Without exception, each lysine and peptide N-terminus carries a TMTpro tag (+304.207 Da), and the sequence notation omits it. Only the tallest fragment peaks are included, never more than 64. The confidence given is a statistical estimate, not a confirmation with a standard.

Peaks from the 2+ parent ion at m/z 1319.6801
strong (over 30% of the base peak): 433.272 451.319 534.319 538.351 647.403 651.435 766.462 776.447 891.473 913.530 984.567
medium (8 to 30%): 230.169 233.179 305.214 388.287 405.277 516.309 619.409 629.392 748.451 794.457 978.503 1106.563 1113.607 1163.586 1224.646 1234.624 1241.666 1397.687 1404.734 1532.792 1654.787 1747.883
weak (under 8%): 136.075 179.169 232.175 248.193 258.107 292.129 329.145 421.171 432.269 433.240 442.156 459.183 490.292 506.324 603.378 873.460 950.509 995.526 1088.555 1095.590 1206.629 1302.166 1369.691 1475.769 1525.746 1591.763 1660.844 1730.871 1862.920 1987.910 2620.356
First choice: QTIEN[Deamidated]SQGAYQEAFDISK (very strong)
Molecular formula: C103[13C]14H182N24[15N]4O40
Monoisotopic mass: 2637.3419 Da
Precursor error: +1.4 ppm
Share of listed intensity explained: 90%
Backbone bonds with an ion: 17 of 17
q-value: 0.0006
Source protein: 14-3-3 protein theta (Ywhaq, P68254)
Protein's organism: Mus musculus
Order not shown by the fragments: none
Peak assignments:
  136.075 Imm-Y
  258.107 internal QE
  292.129 internal YQ
  305.214 tag ion
  329.145 internal QEA
  405.277 a1
  421.171 internal YQE
  433.272 b1
  451.319 y1
  506.324 a2
  516.309 b2-H2O
  534.319 b2
  538.351 y2
  619.409 a3
  629.392 b3-H2O
  647.403 b3
  651.435 y3
  748.451 y4-H2O
  766.462 y4
  776.447 b4
  873.460 b5-H2O
  891.473 b5
  913.530 y5
  950.509 a6
  978.503 b6
  984.567 y6
  1088.555 b7-H2O
  1095.590 y7-H2O
  1106.563 b7
  1113.607 y7
  1163.586 b8
  1206.629 a9
  1224.646 y8-NH3
  1234.624 b9
  1241.666 y8
  1369.691 a10
  1397.687 b10
  1404.734 y9
  1475.769 y10
  1525.746 b11
  1532.792 y11
  1654.787 b12
  1660.844 y12
  1747.883 y13
  1862.920 y14
  1987.910 b15

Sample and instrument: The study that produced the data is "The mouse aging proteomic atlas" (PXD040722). Taxon: Mus musculus. Sample details: strain: C57BL/6J; genotype: wild type; mixed in run: ages 6, 15, 24 and 30 months. Proteolytic enzyme: trypsin. The experiment used Orbitrap Fusion Lumos as its mass spectrometer.